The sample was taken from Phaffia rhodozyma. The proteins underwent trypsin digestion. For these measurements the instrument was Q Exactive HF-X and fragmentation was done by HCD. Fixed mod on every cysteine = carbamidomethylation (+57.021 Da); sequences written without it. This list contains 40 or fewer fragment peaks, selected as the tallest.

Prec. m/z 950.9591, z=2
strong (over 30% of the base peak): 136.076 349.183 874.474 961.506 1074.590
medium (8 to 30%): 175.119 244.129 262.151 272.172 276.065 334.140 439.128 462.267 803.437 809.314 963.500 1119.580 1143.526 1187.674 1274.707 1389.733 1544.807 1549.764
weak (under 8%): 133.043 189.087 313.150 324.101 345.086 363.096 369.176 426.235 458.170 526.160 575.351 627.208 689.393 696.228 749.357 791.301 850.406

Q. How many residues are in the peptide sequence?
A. Residues: 17.

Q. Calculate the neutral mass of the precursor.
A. Computed: 1899.904 Da. Method: (m/z − 1.00728) × 2.

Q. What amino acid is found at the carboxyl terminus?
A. Arginine (R)

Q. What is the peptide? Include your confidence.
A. TSYCDSLLSANNIISSR - very high, 99%

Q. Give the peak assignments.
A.
133.04  imm(C(cam))
136.08  imm(Y)
175.12  y(1)
189.09  b(2)
262.15  y(2)
276.07  internal CD
324.10  internal YC
334.14  b(3)-H2O
345.09  internal CDS-H2O
349.18  y(3)
363.10  internal CDS
439.13  internal YCD
462.27  y(4)
526.16  internal SYCD
575.35  y(5)
627.21  b(5)
689.39  y(6)
696.23  b(6)-H2O
803.44  y(7)
809.31  b(7)-H2O
874.47  y(8)
961.51  y(9)
1074.59  y(10)
1187.67  y(11)
1274.71  y(12)
1389.73  y(13)
1549.76  y(14)